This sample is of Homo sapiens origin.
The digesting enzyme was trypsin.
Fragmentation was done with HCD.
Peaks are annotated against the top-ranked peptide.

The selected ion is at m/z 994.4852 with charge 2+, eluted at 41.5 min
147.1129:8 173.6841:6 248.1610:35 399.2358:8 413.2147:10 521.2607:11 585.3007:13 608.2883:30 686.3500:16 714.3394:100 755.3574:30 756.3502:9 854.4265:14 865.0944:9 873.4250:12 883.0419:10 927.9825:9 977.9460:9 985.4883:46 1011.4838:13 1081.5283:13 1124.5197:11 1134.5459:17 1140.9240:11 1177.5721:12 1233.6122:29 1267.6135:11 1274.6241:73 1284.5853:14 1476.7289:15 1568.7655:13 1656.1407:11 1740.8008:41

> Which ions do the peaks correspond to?
ion	m/z
y1	147.1129
y2	248.1610
b3	399.2358
y5	521.2607
b5	585.3007
y6	608.2883
a6	686.3500
b6	714.3394
y7	755.3574
y8	854.4265
y16^2	873.4250
prec-H2O^2	985.4883
b10	1134.5459
y11	1177.5721
b11	1233.6122
y12	1274.6241
b14	1568.7655
b16	1740.8008

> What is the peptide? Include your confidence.
IERGEEPPPEVFSTGDTK
How sure: confident
Lower-ranked matches: none close

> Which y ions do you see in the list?
y1, y2, y5, y6, y7, y8, y11, y12 and y16.

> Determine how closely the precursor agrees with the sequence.
The calculated m/z is 994.4840, so the error is +1.2 ppm.

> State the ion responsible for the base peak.
m/z 714.3394: b6, the first 6 residues (IERGEE), charge 1+.

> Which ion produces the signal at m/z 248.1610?
m/z 248.1610 is y2: the last 2 residues (TK), charge 1+.